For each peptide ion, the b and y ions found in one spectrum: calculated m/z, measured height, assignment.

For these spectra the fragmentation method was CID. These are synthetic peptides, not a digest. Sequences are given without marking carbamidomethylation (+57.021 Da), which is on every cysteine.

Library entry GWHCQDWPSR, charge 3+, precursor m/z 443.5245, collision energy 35
359.204   999 y(3)
485.685   480 b(7)²⁺
392.645   150 b(6)²⁺
545.283   130 y(4)
180.106   70 y(3)²⁺
784.283   70 b(6)
660.310   60 y(5)
262.151   50 y(2)
273.145   50 y(4)²⁺
543.233   50 y(8)²⁺
394.688   30 y(6)²⁺
534.211   30 b(8)²⁺
669.256   30 b(5)
970.362   30 b(7)
175.119   20 y(1)
244.108   20 b(2)
330.659   20 y(5)²⁺
335.132   20 b(5)²⁺
381.167   20 b(3)
474.703   20 y(7)²⁺
541.198   20 b(4)

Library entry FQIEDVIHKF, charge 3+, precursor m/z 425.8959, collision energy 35
500.777   999 y(8)²⁺
276.134   200 b(2)
555.801   190 b(9)²⁺
322.200   120 y(5)²⁺
564.806   120 y(9)²⁺
444.235   60 y(7)²⁺
544.324   50 y(4)
379.713   40 y(6)²⁺
431.240   40 y(3)
633.288   40 b(5)
166.086   30 y(1)
272.666   30 y(4)²⁺
294.181   30 y(2)
732.356   30 b(6)
389.218   20 b(3)
491.753   20 b(8)²⁺
758.420   20 y(6)

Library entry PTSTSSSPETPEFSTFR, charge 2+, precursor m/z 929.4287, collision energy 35
1210.574   999 y(10)
883.431   480 y(7)
1297.606   250 y(11)
984.479   140 y(8)
1384.638   140 y(12)
1471.670   90 y(13)
975.427   80 b(10)
657.336   60 y(5)
510.267   50 y(4)
1348.590   50 b(13)
874.379   40 b(9)
648.284   30 b(7)
830.378   30 y(15)²⁺
1113.521   30 y(9)
1572.718   30 y(14)
423.235   20 y(3)
474.219   20 b(5)
561.251   20 b(6)
786.378   20 y(6)
1201.522   20 b(12)
1435.622   20 b(14)
1659.750   20 y(15)
387.187   10 b(4)
605.791   10 y(10)²⁺
649.307   10 y(11)²⁺
880.902   10 y(16)²⁺

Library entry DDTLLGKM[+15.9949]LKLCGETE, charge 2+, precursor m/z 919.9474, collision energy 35
862.434   999 y(15)²⁺
804.920   511 y(14)²⁺
1281.618   511 y(11)
836.382   355 y(7)
846.421   355 b(15)²⁺
795.897   289 b(14)²⁺
1096.501   266 y(9)
1244.692   266 b(11)
708.287   244 y(6)
595.203   222 y(5)
1003.513   222 b(9)
1131.608   222 b(10)
558.277   200 b(5)
949.466   200 y(8)
731.376   155 b(13)²⁺
890.429   155 b(8)
332.109   133 b(3)
445.193   133 b(4)
754.397   133 y(13)²⁺
1394.702   133 y(12)
697.855   111 y(12)²⁺
1224.596   111 y(10)
615.298   89 b(6)
641.312   89 y(11)²⁺
702.865   67 b(12)²⁺
743.393   67 b(7)
445.718   44 b(8)²⁺
612.802   44 y(10)²⁺
1404.723   44 b(12)
502.260   22 b(9)²⁺

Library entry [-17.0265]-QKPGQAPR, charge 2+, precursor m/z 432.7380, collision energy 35
625.342   999 y(6)
313.174   430 y(6)²⁺
240.134   340 b(2)
343.209   220 y(3)
272.172   110 y(2)
528.289   90 y(5)
471.267   40 y(4)
593.304   40 b(6)
337.187   30 b(3)
522.267   30 b(5)
175.119   20 y(1)
394.208   20 b(4)

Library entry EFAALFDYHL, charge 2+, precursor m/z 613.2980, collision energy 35
694.320   999 y(5)
547.251   709 y(4)
807.404   519 y(6)
548.777   280 y(9)²⁺
532.277   170 b(5)
878.441   140 y(7)
949.478   120 y(8)
432.224   80 y(3)
679.345   60 b(6)
419.193   50 b(4)
348.155   40 b(3)
277.118   30 b(2)
475.243   30 y(8)²⁺
794.372   30 b(7)
269.161   20 y(2)
1094.494   20 b(9)
404.205   10 y(6)²⁺
439.724   10 y(7)²⁺
957.435   10 b(8)

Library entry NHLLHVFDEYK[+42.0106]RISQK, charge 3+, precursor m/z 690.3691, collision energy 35
909.499   999 y(14)²⁺
852.957   839 y(13)²⁺
796.415   480 y(12)²⁺
678.351   250 y(10)²⁺
547.304   200 y(8)²⁺
252.109   130 b(2)
365.193   130 b(3)
727.886   120 y(11)²⁺
854.452   120 b(13)²⁺
482.782   70 y(7)²⁺
797.910   70 b(12)²⁺
976.500   70 b(8)
961.997   60 b(15)²⁺
478.277   50 b(4)
604.817   40 y(9)²⁺
615.336   40 b(5)
631.389   40 y(5)
714.405   40 b(6)
801.494   40 y(6)
897.968   40 b(14)²⁺
362.203   30 y(3)
964.557   30 y(7)
978.029   30 y(15)²⁺
1093.600   30 y(8)
1105.542   30 b(9)
357.706   20 b(6)²⁺
431.240   20 b(7)²⁺
475.287   20 y(4)
488.754   20 b(8)²⁺
861.473   20 b(7)
1208.627   20 y(9)
275.171   10 y(2)
553.275   10 b(9)²⁺
719.859   10 b(11)²⁺
1355.695   10 y(10)

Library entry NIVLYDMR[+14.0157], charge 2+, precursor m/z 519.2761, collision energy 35
810.418   999 y(6)
711.349   440 y(5)
327.203   290 b(3)
228.134   280 b(2)
598.265   280 y(4)
440.287   180 b(4)
320.175   60 y(2)
435.202   60 y(3)
603.350   40 b(5)
718.377   40 b(6)
299.636   20 y(4)²⁺
405.713   20 y(6)²⁺
462.255   20 y(7)²⁺
189.135   10 y(1)

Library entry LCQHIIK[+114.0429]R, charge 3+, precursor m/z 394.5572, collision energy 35
534.790   999 y(7)²⁺
530.341   190 y(3)
454.775   160 y(6)²⁺
539.240   120 b(4)
417.257   110 y(2)
274.122   100 b(2)
322.216   60 y(4)²⁺
326.665   60 b(5)²⁺
383.207   50 b(6)²⁺
643.425   50 y(4)
270.123   30 b(4)²⁺
175.119   20 y(1)
652.324   20 b(5)
265.674   10 y(3)²⁺
504.276   10 b(7)²⁺

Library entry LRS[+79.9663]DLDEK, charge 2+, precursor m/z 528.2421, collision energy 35
780.329   999 b(6)
276.155   529 y(2)
504.266   220 y(4)
909.371   140 b(7)
552.218   130 b(4)
437.191   110 b(3)
665.302   100 b(5)
391.182   90 y(3)
619.293   60 y(5)
270.192   50 b(2)
455.189   50 b(7)²⁺
471.700   40 y(7)²⁺
786.292   30 y(6)